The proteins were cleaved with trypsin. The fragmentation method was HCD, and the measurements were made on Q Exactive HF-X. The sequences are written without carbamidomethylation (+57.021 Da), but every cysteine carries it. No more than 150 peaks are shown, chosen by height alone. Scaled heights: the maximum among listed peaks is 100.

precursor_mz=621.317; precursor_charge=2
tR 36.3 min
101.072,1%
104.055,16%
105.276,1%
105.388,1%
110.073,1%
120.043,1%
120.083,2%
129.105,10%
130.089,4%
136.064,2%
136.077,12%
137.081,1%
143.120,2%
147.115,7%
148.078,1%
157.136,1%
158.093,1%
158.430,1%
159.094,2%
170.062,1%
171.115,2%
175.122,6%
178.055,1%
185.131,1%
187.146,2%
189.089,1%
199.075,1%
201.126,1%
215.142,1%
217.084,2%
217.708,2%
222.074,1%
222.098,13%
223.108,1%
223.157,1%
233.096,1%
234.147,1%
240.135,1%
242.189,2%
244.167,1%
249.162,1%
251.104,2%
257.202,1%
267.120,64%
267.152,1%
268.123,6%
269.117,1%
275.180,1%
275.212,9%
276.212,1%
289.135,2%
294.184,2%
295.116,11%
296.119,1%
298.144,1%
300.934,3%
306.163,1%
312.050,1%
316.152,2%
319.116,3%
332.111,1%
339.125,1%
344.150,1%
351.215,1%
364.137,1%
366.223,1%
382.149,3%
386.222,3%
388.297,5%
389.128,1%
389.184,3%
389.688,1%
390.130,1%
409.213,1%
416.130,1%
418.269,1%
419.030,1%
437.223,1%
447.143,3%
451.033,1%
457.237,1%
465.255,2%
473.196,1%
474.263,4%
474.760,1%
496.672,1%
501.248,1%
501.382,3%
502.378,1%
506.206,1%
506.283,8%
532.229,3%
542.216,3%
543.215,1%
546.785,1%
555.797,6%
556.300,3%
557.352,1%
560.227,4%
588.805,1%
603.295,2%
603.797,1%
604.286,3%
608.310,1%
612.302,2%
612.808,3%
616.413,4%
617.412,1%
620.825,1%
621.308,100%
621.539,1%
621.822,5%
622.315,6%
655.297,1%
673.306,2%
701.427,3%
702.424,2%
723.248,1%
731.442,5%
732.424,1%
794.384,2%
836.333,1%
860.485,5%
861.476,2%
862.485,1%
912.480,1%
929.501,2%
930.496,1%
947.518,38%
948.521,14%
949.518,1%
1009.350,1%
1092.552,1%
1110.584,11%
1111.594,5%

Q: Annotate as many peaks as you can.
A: y1 +K at 147.115 | y2 +K at 275.212 | y3 +I at 388.297 | y4 +I at 501.382 | y5 +D at 616.413 | y6 +D at 731.442 | y6²⁺ at 366.223 | y7 +E at 860.485 | y8 +S at 947.518 | y8²⁺ at 474.263 | y9 +Y at 1110.584 | y9²⁺ at 555.797 | b2 +MY at 295.116 | b3 +S at 382.149 | y1-H2O at 129.105 | y1-NH3 at 130.089 | y2-H2O at 257.202 | y8-H2O at 929.501 | y8-H2O²⁺ at 465.255 | y9-H2O²⁺ at 546.785 | b3-H2O at 364.137 | b7-H2O at 836.333 | a2 at 267.120 | prec-NH3²⁺ at 612.808 | SE-CO internal at 189.089 | SE-H2O internal at 199.075 | SE internal at 217.084 | YS-H2O internal at 233.096 | IK internal at 242.189 | YS internal at 251.104 | SED internal at 332.111 | DDI internal at 344.150 | SEDD internal at 447.143 | DDII internal at 457.237 | EDDI internal at 473.196 | immonium M at 104.055 | immonium Y at 136.077 | immonium Y isotope at 137.081 | a2 isotope at 268.123 | b2 isotope at 296.119 | y8²⁺ isotope at 474.760 | y9²⁺ isotope at 556.300 | y5 isotope at 617.412 | y8-H2O isotope at 930.496 | y8 isotope at 948.521 | y8 2nd isotope at 949.518 | y9 isotope at 1111.594

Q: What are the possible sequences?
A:
#1 MYSEDDIIKK - 99%

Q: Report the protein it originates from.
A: Master regulator for biofilm formation via regulation of RNase Y (rnyA, A0A1D2L3A4, Brochothrix thermosphacta), residues 1 to 10.

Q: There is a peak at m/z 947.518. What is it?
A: The m/z 947.518 peak is y8, meaning the last 8 residues (SEDDIIKK), charge 1+.